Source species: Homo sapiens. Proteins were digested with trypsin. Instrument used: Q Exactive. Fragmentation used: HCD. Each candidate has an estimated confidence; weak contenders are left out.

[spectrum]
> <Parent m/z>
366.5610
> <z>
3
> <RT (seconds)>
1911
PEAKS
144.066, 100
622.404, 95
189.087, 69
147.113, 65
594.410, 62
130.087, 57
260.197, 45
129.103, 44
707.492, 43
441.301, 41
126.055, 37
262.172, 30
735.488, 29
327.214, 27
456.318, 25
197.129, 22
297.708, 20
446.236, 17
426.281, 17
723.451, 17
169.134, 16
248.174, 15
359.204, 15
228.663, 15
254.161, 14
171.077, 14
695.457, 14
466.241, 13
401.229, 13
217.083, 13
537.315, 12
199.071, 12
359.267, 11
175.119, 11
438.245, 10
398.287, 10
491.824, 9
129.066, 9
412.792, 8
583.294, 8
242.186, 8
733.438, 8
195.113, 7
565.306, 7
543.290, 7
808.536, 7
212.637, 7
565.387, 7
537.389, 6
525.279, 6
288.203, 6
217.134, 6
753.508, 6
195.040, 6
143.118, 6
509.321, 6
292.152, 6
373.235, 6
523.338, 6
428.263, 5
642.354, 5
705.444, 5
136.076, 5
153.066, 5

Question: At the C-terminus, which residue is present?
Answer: K = lysine.

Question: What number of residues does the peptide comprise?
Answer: Number of residues: 10.

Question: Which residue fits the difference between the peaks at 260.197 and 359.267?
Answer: The gap amounts to 99.070; the matching residue is valine (V) at residue mass 99.068.

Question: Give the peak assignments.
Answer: 147.113: y1 +K; 260.197: y2 +I; 359.267: y3 +V; 456.318: y4 +P; 228.663: y4^2+; 412.792: y7^2+ +LRV; 441.301: y8^2+ +G; 491.824: y9^2+ +T; 217.083: b2 +DT; 543.290: b5 +GLR; 642.354: b6 +V; 129.103: y1-18; 130.087: y1-17; 242.186: y2-18; 199.071: b2-18; 525.279: b5-18; 189.087: a2; 327.214: internal GLR; 426.281: internal GLRV; 428.263: internal TGLR

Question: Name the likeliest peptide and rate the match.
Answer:
  DTGLRVPVIK, probability 0.99

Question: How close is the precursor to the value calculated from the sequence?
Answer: Using the theoretical m/z of 366.5608, one obtains an error of +0.7 ppm.

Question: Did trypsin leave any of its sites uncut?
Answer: n = 1; after R5.

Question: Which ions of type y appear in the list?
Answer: y1, y2, y3, y4, y7, y8 and y9.